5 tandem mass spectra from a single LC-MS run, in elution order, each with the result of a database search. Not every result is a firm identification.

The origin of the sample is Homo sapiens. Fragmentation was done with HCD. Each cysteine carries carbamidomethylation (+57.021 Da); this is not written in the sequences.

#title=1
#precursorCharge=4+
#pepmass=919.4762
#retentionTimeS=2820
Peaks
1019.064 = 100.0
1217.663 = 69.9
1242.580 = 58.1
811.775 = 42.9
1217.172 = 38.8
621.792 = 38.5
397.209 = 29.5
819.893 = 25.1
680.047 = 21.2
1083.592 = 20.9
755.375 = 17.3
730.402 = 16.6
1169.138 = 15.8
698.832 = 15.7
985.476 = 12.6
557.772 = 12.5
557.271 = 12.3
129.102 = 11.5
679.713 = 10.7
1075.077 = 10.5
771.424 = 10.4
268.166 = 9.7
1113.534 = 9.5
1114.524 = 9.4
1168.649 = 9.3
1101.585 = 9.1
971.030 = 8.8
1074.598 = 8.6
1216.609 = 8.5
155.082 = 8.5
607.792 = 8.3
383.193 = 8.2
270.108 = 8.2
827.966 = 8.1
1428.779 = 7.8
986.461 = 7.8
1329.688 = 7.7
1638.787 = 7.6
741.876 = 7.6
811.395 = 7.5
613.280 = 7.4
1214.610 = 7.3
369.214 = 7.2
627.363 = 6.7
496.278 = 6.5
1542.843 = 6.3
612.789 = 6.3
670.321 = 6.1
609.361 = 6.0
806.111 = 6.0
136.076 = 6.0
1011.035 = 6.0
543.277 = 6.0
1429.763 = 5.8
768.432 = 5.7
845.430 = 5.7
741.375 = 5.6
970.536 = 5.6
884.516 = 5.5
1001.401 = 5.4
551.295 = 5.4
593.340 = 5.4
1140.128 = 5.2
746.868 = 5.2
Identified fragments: internal-PG at 155.082, internal-PGL at 268.166, internal-PGD at 270.108, internal-PGDI at 383.193, internal-EPGL at 397.209, internal-PGDII at 496.278, y9^2+ at 551.295, b10^2+ at 557.271, b10^2+ 13C at 557.772, y5 at 593.340, b5-H2O at 609.361, b11-H2O^2+ at 612.789, b11-NH3^2+ at 613.280, b11^2+ at 621.792, b5 at 627.363, b12^2+ at 670.321, y18^3+ at 679.713, y18^3+ 13C at 680.047, b13^2+ at 698.832, y6 at 730.402, b14-NH3^2+ at 746.868, b14^2+ at 755.375, y13^2+ at 771.424, y22^3+ at 811.775, b15^2+ at 819.893, y14^2+ at 827.966, y7 at 845.430, y15^2+ at 884.516, y17^2+ at 970.536, y17^2+ 13C at 971.030, b9 at 985.476, y18^2+ at 1019.064, y19-NH3^2+ at 1075.077, y19^2+ at 1083.592, y9 at 1101.585, b10 at 1113.534, y20^2+ at 1140.128, y21^2+ at 1168.649, y10 at 1216.609, y22^2+ at 1217.172, y22^2+ 13C at 1217.663, b11 at 1242.580, y11 at 1329.688, y12 at 1428.779, b15 at 1638.787
Candidate sequences:
* KITFHGEGDQEPGLEPGDIIIVLDQKDHAVFTR	confident
Mods: none | Calculated mass: 3673.8740 Da | Precursor mass error: +0.5 ppm

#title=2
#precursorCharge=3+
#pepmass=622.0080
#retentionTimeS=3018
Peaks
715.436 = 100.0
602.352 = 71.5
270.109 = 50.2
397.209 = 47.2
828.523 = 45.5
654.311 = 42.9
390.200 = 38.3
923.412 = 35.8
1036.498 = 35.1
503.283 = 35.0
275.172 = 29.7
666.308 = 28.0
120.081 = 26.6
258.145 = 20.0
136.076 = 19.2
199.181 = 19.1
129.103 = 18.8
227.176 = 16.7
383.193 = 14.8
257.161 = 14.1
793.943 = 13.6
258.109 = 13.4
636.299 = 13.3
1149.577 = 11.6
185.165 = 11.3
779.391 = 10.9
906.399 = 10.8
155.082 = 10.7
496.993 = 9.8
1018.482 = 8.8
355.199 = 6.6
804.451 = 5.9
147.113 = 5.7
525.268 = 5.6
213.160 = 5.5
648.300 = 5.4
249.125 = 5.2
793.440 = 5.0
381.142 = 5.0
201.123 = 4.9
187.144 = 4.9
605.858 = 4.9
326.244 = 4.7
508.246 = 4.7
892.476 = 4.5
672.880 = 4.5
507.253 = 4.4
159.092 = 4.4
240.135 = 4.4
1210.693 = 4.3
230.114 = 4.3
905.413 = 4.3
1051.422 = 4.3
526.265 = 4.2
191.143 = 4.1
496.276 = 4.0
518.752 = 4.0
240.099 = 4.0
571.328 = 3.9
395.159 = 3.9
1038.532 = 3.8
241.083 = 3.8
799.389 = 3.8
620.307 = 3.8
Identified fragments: y1-H2O at 129.103, y1 at 147.113, internal-PG at 155.082, internal-IV-CO at 185.165, internal-II-CO at 199.181, internal-IV at 213.160, internal-II at 227.176, a2 at 230.114, b2-H2O at 240.099, b2-NH3 at 241.083, y2-H2O at 257.161, b2 at 258.109, y2-NH3 at 258.145, internal-PGD at 270.109, y2 at 275.172, internal-IIV at 326.244, internal-PGDI at 383.193, y3 at 390.200, b4-NH3 at 395.159, internal-EPGL at 397.209, internal-PGDII at 496.276, y4 at 503.283, b5-H2O at 507.253, b5-NH3 at 508.246, b5 at 525.268, y5 at 602.352, y11^2+ at 605.858, b6-H2O at 636.299, b6 at 654.311, y6 at 715.436, y7 at 828.523, b9 at 923.412, b10-H2O at 1018.482, b10 at 1036.498, b11 at 1149.577
Candidate sequences:
* QEPGLEPGDIIIVLDQK	confident
Mods: none | Calculated mass: 1862.9989 Da | Precursor mass error: +1.7 ppm

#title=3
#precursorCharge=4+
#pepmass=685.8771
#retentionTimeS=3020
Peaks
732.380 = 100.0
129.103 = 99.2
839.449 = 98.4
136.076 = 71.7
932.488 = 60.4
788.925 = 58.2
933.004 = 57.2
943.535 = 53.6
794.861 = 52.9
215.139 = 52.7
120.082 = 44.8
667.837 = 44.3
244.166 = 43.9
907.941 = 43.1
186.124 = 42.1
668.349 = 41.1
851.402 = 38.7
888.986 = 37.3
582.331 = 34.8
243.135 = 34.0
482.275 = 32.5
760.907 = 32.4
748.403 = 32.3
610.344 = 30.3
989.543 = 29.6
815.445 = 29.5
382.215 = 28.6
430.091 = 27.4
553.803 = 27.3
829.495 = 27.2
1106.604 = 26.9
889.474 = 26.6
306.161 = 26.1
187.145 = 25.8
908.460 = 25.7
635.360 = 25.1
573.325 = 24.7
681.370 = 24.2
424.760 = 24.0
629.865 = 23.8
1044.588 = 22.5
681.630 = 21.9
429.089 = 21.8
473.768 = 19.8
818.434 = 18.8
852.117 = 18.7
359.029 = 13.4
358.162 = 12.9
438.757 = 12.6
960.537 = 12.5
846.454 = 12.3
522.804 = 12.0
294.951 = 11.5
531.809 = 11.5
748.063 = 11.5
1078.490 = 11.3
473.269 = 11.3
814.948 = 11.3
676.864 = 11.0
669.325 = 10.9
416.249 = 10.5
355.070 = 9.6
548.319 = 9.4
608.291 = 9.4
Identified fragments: imm(Y) at 136.076, b2 at 186.124, internal-LED at 358.162, b7^2+ at 382.215, b8^2+ at 438.757, b9-H2O^2+ at 473.269, b9-NH3^2+ at 473.768, b9^2+ at 482.275, b10-H2O^2+ at 522.804, b10^2+ at 531.809, b11-H2O^2+ at 573.325, b11^2+ at 582.331, b12-H2O^2+ at 629.865, b6 at 635.360, precursor-NH3^4+ at 681.370, y20^3+ at 748.063, y20^3+ 13C at 748.403, b14^2+ at 760.907, y14^2+ at 788.925, y15^2+ at 839.449, b23^3+ at 846.454, y16^2+ at 888.986, b10-H2O at 1044.588
Candidate sequences:
* GKNVVHQLSVTLEDLYNGATRKLAL picked at isotope +1	likely
* GKNVVHQLSVTLEDLYN[+0.9840]GATRKLAL	unlikely

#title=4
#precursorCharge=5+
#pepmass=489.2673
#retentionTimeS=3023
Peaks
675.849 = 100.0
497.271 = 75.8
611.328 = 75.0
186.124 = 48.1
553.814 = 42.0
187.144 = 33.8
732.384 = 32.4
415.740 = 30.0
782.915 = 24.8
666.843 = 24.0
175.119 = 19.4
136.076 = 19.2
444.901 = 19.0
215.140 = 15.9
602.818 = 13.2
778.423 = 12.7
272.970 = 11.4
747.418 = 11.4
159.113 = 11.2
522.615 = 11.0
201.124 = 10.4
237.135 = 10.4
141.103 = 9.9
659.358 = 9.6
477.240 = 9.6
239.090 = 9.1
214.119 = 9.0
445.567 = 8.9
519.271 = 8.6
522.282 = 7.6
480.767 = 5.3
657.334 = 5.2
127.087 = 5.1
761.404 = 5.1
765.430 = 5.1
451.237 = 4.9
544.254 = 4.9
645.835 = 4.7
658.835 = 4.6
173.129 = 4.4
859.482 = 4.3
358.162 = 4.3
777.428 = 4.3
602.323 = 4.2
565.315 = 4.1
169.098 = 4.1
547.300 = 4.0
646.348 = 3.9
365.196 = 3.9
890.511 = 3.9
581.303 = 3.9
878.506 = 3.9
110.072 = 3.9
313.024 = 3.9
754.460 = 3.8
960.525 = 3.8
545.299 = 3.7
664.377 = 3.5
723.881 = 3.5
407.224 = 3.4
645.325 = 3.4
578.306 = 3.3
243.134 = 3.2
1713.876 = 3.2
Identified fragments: imm(H) at 110.072, imm(Y) at 136.076, a2 at 186.124, b2 at 214.119, b9-H2O^2+ at 480.767, y14^3+ at 522.615, b5 at 578.306, b11-NH3^2+ at 602.323, b7 at 778.423, b8-H2O at 859.482, b9-H2O at 960.525
Candidate sequences:
* NVVHQLSVTLEDLYN[+0.9840]GVTKKLA	possible
* NVVHQLSVTLEDLYNGVTKKLA picked at isotope +1	unlikely

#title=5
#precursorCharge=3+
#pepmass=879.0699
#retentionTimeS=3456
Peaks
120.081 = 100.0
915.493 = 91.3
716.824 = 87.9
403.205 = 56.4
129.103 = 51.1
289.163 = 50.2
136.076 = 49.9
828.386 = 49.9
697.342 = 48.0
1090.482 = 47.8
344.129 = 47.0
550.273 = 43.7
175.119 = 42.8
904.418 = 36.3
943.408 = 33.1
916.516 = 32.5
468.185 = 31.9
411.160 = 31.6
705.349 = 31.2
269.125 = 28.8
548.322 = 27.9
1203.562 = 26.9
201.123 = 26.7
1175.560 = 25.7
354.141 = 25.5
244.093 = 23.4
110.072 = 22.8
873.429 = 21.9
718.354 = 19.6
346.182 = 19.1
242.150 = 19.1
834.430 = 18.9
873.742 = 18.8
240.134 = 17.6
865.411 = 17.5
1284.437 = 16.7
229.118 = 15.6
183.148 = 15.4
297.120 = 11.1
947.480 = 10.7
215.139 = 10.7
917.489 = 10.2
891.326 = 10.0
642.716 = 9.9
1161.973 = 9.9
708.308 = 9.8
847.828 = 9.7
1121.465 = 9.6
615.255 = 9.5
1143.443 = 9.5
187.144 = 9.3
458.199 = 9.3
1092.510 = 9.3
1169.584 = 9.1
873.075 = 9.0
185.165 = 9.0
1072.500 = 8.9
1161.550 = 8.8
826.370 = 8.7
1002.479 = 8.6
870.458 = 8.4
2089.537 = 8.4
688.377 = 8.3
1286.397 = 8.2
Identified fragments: imm(F) at 120.081, y1 at 175.119, internal-DI-CO at 201.123, internal-DI at 229.118, internal-EGG at 244.093, y3 at 289.163, internal-PMD at 344.129, y4 at 346.182, y5 at 403.205, y6 at 550.273, y7 at 697.342, b16^2+ at 716.824, y8 at 828.386, precursor-H2O^3+ at 873.075, b19^2+ at 904.418, y9 at 943.408, b13-NH3 at 1072.500, y10 at 1090.482, y11 at 1203.562
Candidate sequences:
* AIKEGGAGGGFGSPMDIFDMFFGGGGR	probable
Mods: none | Calculated mass: 2634.1995 Da | Precursor mass error: -4.4 ppm